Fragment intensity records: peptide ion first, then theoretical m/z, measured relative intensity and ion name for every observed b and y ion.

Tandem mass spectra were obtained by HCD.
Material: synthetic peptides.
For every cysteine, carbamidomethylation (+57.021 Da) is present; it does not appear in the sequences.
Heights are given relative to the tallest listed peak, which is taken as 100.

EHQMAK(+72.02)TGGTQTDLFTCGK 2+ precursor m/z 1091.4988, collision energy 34
(147.113,11) "y1"
(204.134,26) "y2"
(267.109,100) "b2"
(395.167,83) "b3"
(526.208,14) "b4"

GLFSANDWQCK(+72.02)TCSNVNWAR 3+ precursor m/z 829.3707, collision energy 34
(171.113,35) "b2"
(175.119,58) "y1"
(246.156,19) "y2"
(318.181,100) "b3"
(405.213,10) "b4"
(432.235,12) "y3"
(546.278,31) "y4"
(645.347,11) "y5"
(759.390,36) "y6"
(846.422,39) "y7"
(1107.500,16) "y9"

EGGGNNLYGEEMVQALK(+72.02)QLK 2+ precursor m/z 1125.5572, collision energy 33
(147.113,12) "y1"
(187.071,5) "b2"
(244.093,4) "b3"
(260.197,15) "y2"
(301.114,3) "b4"
(388.255,26) "y3"
(415.157,12) "b5"
(529.200,12) "b6"
(588.372,87) "y4"
(642.284,15) "b7"
(701.456,50) "y5"
(772.493,59) "y6"
(805.348,9) "b8"
(900.551,46) "y7"
(999.620,31) "y8"
(1120.454,4) "b11"
(1130.660,27) "y9"
(1251.495,3) "b12"
(1259.703,31) "y10"
(1388.745,17) "y11"
(1445.767,100) "y12"
(1608.830,65) "y13"
(1721.914,9) "y14"

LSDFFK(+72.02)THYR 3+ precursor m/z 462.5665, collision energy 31
(175.119,21) "y1"
(201.123,19) "b2"
(238.124,2) "y3 2+"
(288.648,2) "y4 2+"
(316.150,4) "b3"
(338.182,24) "y2"
(388.706,11) "y5 2+"
(462.240,100) "y6 2+"
(475.241,23) "y3"
(535.775,29) "y7 2+"
(576.289,56) "y4"
(593.288,18) "y8 2+"
(606.290,2) "b9 2+"
(610.287,1) "b5"
(636.804,39) "y9 2+"
(776.405,46) "y5"
(923.473,30) "y6"
(1070.542,7) "y7"
(1185.569,1) "y8"

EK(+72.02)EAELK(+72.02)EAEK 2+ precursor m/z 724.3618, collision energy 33
(147.113,18) "y1"
(276.155,14) "y2"
(330.166,46) "b2"
(347.193,33) "y3"
(395.221,1) "y6 2+"
(459.209,12) "b3"
(476.235,42) "y4"
(530.246,10) "b4"
(659.288,3) "b5"
(659.840,3) "y10 2+"
(676.351,57) "y5"
(772.372,7) "b6"
(789.435,56) "y6"
(918.478,51) "y7"
(989.515,87) "y8"
(1101.531,12) "b8"
(1118.558,100) "y9"
(1172.568,2) "b9"